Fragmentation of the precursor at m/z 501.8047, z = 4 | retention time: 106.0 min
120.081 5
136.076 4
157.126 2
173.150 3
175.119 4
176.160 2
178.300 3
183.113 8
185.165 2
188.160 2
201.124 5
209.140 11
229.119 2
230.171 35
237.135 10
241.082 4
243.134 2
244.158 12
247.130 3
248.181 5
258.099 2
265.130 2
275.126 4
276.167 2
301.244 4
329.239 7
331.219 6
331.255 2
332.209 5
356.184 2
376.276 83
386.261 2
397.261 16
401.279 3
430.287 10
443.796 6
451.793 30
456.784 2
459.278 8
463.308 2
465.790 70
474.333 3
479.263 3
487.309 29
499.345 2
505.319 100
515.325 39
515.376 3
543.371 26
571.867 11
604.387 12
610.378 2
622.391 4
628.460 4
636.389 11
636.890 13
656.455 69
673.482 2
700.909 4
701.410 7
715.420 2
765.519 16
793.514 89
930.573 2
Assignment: [TMT6plex]-VTLLHHVLEEVEK[TMT6plex] (0.99)
Modifications: a TMT 6/10/11-plex tag on the N-terminus and a TMT 6/10/11-plex tag on K13; Calculated monoisotopic mass: 2003.1821 Da; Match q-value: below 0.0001; Protein match: Inverted formin-2 (Inf2, Q0GNC1); Location: 831-843; Residues whose order the peaks leave open: none
Matched peaks:
y2	505.32
b5	793.51
y1	376.28
b6++	465.79
b4	656.46
b7++	515.33
tag ion	230.17
y2-H2O	487.31
b3	543.37
a5	765.52
b5++	397.26
b9++ iso1	636.89
y3	604.39
y2-H2O++	244.16
b9++	636.39
int. HV-CO	209.14
b8++	571.87
int. HV	237.14
b2	430.29
b10++ iso1	701.41
b1	329.24
int. EV-CO	201.12
b10++	700.91
a1	301.24
a4	628.46
int. HH	275.13
a3	515.38
int. HVLE	479.26
int. HH-CO	247.13
y4-H2O	715.42
b6-H2O++	456.78
b6	930.57
int. LE	243.13
int. EV	229.12

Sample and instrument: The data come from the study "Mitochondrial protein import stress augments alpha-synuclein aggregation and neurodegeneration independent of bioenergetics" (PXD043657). The sample was sourced from Mus musculus. Sample details: material: spinal cord, Triton X-100 insoluble fraction; extract: 0.5% Triton X-100 insoluble fraction. The sample was digested using trypsin. Which instrument? Orbitrap Fusion Lumos.